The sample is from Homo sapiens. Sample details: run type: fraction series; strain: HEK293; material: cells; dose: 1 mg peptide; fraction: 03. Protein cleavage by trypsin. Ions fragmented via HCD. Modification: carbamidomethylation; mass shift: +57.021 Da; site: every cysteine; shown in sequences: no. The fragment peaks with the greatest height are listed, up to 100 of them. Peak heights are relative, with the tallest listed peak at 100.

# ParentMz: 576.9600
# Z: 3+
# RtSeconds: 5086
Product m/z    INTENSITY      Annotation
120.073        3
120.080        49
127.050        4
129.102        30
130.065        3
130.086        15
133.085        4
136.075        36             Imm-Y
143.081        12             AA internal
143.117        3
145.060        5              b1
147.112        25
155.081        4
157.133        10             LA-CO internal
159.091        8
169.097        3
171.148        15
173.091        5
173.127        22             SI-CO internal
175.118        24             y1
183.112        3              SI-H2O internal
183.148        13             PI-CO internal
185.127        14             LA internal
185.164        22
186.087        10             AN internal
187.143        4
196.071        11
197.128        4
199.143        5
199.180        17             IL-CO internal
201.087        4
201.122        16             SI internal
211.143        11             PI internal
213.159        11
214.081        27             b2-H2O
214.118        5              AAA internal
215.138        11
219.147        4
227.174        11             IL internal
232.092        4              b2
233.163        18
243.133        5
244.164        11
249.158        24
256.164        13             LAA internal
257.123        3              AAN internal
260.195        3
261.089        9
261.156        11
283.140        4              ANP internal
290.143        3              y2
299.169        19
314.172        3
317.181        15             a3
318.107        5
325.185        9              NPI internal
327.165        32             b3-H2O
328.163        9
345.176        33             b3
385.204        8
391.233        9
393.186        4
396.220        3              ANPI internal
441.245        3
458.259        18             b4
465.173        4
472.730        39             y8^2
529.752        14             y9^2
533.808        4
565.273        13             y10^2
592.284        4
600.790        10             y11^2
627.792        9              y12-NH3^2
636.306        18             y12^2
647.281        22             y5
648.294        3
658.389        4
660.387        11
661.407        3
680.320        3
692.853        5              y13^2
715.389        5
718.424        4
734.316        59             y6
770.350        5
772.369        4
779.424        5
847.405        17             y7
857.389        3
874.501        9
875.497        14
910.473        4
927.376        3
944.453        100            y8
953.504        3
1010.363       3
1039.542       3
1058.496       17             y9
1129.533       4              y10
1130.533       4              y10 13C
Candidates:
1. (+43.01)-TSILAAANPISGHYDR (99%)
Mods: carbamylation on the N-terminus | Explained intensity: 59% | Bonds covered: 13 of 15 | Protein: DNA replication licensing factor MCM6 (MCM6, Q14566) | Location: 497-512 | Observed mass: 1727.858 Da | Residues whose order the peaks leave open: G12-Y14